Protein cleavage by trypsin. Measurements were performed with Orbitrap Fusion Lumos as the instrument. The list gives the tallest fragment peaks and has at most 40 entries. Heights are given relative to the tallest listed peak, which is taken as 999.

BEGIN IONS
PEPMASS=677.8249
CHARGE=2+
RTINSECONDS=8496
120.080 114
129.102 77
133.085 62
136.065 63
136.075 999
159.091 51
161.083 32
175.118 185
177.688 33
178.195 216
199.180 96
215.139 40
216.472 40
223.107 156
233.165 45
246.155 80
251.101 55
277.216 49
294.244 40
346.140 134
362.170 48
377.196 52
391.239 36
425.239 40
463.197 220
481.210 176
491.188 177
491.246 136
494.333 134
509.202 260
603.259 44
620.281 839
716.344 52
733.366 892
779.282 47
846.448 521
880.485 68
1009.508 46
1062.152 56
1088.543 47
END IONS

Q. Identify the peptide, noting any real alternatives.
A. [-17.0265]-QFSYLIENMAR
Estimated probability: 0.99
Could also be: none

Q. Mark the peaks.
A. y1 (175.118); y2 (246.155); y3 (377.196); y5 (620.281); y6 (733.366); y7 (846.448); y8 (1009.508); b3 (346.140); b4 (509.202); y5-NH3 (603.259); y6-NH3 (716.344); b4-H2O (491.188); a4 (481.210); int SY-CO (223.107); int SY (251.101); immonium F (120.080); immonium Y (136.075)